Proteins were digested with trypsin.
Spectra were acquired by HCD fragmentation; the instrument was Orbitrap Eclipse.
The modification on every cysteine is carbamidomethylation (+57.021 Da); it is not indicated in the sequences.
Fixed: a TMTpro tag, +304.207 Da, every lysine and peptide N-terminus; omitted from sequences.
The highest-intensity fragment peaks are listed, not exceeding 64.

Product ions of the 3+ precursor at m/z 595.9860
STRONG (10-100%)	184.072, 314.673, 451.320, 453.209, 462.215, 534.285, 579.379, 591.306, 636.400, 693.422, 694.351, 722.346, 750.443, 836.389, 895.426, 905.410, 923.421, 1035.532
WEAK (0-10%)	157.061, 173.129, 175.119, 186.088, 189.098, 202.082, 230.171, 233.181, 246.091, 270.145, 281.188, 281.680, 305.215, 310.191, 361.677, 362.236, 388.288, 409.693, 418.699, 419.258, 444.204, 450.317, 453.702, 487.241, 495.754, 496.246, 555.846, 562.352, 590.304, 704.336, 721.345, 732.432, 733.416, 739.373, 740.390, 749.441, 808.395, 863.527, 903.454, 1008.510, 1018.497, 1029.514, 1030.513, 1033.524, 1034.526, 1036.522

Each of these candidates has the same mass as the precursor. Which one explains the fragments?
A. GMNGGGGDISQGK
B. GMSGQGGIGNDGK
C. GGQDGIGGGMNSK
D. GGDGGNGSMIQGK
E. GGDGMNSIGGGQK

Which one? E, GGDGMNSIGGGQK. Number of matched b and y ions: 3 for A, 2 for B, 3 for C, 6 for D and 13 for E.

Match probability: 0.99
Assignments: 184.07 [internal NS-H2O], 186.09 [internal GQ], 202.08 [internal NS], 246.09 [internal MN], 281.68 [y2-NH3++], 305.22 [tag ion], 310.19 [y3-NH3++], 362.24 [b1], 419.26 [b2], 451.32 [y1], 534.29 [b3], 562.35 [y2-NH3], 579.38 [y2], 590.30 [parent-NH3+++], 591.31 [b4], 636.40 [y3], 693.42 [y4], 694.35 [a5], 704.34 [b5-H2O], 722.35 [b5], 733.42 [y5-NH3], 750.44 [y5], 808.40 [a6], 836.39 [b6], 863.53 [y6], 895.43 [a7], 905.41 [b7-H2O], 923.42 [b7], 1018.50 [b8-H2O]